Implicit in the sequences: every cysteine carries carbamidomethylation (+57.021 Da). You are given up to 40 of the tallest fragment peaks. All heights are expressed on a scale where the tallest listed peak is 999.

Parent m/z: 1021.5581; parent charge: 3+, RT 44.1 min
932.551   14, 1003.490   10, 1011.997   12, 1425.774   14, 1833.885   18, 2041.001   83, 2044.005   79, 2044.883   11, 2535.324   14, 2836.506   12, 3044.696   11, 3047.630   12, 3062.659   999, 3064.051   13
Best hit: ILTSINNAKNINEINISDYPKGNYILK - 0.60
Observed mass: 3061.652 Da
Peak labels:
y(8): 932.551
y(22): 2535.324
y(25): 2836.506
b(13): 1425.774
parent: 3062.659

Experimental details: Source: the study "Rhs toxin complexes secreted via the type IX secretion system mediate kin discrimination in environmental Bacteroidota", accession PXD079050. organism=Chryseobacterium nematophagum. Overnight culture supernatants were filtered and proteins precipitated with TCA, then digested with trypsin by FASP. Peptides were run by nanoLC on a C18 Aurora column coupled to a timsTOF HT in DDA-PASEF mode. Recorded for this sample: material: culture supernatant (secreted proteins); genotype: wild type; time: overnight culture; extract: TCA precipitation. Enzymatic digestion was performed using trypsin. Instrument of acquisition: timsTOF HT.